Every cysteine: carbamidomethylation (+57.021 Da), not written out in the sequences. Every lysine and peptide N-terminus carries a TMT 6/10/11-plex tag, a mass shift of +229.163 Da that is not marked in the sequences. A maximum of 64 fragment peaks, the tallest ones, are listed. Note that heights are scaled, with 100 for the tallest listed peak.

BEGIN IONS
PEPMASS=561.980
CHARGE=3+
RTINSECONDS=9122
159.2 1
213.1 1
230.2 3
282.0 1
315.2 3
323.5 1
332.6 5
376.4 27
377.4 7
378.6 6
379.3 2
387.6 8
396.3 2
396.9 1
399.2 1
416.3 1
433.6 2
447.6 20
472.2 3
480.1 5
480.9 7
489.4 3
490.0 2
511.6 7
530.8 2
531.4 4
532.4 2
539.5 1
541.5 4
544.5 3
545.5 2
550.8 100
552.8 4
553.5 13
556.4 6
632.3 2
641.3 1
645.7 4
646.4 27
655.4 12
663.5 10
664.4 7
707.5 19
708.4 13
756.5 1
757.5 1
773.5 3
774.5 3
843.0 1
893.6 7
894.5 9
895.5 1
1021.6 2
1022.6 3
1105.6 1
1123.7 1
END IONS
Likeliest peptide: TTGAFWQTWK (almost certain, 99%)
Calculated monoisotopic mass: 1682.9186 Da
Share of listed intensity explained: 29%
Species: Homo sapiens
Observed mass: 1682.918 Da
Stretches of unproven order: T1-F5, T8-W9
Labelled peaks:
  332.6 y3 2+
  376.4 y1
  377.4 y1 isotope
  447.6 b6 2+
  511.6 b7 2+
  544.5 y2-H2O
  556.4 precursor-H2O 3+
  663.5 y3
  707.5 b5
  773.5 y4-H2O
  893.6 b6
  1021.6 b7

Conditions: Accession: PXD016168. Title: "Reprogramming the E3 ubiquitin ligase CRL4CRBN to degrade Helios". The sample was sourced from Homo sapiens. Experimental condition: run type: fraction series; strain: Jurkat; material: cells; health: T-cell acute lymphoblastic leukemia cell line; time: 4 hours; tmt channels: vehicle (DMSO) x3, ALV1 1 µM, ALV2 1 µM; fraction: 23. Enzyme used for proteolysis: trypsin. MS2 spectra: CID, acquired on Orbitrap Fusion Lumos. Fragment m/z values are accurate only to about 0.5.